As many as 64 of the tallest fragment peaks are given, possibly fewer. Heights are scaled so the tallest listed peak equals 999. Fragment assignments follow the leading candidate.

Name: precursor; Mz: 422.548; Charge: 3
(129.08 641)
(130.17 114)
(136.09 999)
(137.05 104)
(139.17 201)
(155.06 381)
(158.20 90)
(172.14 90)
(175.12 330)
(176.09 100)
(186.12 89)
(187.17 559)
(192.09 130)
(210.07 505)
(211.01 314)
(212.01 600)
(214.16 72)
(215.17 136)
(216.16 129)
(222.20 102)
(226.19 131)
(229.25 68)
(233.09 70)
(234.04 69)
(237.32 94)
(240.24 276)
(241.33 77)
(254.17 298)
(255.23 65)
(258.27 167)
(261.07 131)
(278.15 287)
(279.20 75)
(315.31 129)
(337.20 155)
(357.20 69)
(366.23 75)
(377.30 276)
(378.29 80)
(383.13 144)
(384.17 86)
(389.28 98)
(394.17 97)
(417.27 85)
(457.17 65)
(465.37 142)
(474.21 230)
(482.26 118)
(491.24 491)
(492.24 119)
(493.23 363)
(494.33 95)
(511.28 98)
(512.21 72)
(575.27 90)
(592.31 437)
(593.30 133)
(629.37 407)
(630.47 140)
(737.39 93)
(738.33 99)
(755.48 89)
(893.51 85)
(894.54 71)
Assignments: 175.12 [y1 +R], 278.15 [y2 +C], 377.30 [y3 +V], 491.24 [y4 +N], 592.31 [y5 +T], 755.48 [y6 +Y], 258.27 [b2 +EK], 511.28 [b5 +PGV], 261.07 [y2-17], 474.21 [y4-17], 575.27 [y5-17], 737.39 [y6-18], 738.33 [y6-17], 240.24 [b2-18], 337.20 [b3-18], 136.09 [immonium Y], 492.24 [y4 iso1], 593.30 [y5 iso1]
Proposed peptides: {"EKPGVYTNVCR": "confident, 99%"}
Modified residues: none; Theoretical neutral mass: 1264.6234 Da; Cleavages seen: 7 of 10; Order taken from the database: E1-K2, P3-V5

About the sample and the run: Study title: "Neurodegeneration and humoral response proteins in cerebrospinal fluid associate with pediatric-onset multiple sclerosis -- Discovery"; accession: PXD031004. Sample species: Homo sapiens. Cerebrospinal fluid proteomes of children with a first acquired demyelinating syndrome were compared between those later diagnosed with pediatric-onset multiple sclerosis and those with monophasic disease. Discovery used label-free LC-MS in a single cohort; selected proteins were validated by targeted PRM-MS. Conditions of this sample: material: cerebrospinal fluid; time: first demyelinating attack. Protease for the digest: trypsin. Which instrument? Orbitrap Fusion. The fragment scans are low resolution (about ±0.5 m/z).